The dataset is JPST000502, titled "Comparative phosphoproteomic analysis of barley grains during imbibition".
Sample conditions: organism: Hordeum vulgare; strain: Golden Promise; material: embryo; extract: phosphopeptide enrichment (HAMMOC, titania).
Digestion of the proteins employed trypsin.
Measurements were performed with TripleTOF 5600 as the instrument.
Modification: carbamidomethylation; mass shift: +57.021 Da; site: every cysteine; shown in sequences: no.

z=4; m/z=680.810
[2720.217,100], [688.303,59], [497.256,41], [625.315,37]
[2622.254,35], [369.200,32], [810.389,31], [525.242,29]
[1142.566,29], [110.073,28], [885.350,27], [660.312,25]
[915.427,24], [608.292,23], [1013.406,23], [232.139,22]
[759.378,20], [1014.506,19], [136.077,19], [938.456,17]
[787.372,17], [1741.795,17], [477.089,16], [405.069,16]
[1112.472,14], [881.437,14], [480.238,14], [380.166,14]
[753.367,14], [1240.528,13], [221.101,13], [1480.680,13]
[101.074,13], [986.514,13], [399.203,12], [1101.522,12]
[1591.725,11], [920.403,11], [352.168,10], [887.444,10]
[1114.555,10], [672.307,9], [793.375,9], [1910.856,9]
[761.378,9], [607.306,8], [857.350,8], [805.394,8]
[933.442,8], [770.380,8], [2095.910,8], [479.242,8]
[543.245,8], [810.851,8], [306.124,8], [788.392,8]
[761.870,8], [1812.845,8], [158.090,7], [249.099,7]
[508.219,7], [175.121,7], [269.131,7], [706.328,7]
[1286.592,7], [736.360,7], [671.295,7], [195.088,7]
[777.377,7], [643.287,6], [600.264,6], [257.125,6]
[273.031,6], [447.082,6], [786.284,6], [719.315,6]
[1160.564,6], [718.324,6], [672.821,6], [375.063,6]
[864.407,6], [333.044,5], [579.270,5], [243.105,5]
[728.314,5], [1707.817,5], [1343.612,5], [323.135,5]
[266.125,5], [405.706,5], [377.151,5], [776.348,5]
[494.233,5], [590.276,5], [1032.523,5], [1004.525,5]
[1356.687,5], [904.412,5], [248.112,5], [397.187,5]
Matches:
* (ac)-AERGS(ph)YVQVQHGGQYGAGQQQHGR (secure, 99%)
PTMs: acetylation on the N-terminus and phosphorylation on S5
Elemental formula: C110H167N40O40P
Explained intensity: 68%
Measured neutral mass: 2719.211 Da
Peak annotations: y1 175.121; y2 232.139; y3 369.200; y4 497.256; y5 625.315; y6 753.367; y7 810.389; y7^2 405.706; y8 881.437; y9 938.456; y10 1101.522; y12 1286.592; y13 1343.612; y13^2 672.307; y14 1480.680; y14^3 494.233; y16 1707.817; b3 399.203; b6 786.284; b7 885.350; b8 1013.406; b9 1112.472; b10 1240.528; b16^2 920.403; b17 1910.856; b19 2095.910; y1-NH3 158.090; y3-NH3 352.168; y4-NH3 480.238; y5-NH3 608.292; y6-NH3 736.360; y7-NH3 793.375; y7-NH3^2 397.187; y8-NH3 864.407; y15-NH3 1591.725; b5-H3PO4 525.242; b6-H3PO4 688.303; b7-H3PO4 787.372; b8-H3PO4 915.427; b9-H3PO4 1014.506; b10-H3PO4 1142.566; b14-H3PO4^2 761.378; b16-H3PO4 1741.795; b17-H3PO4 1812.845; prec 2720.217; internal HG 195.088; internal QQ 257.125; internal QH 266.125; internal QHGG 380.166; imm(H) 110.073; imm(Y) 136.077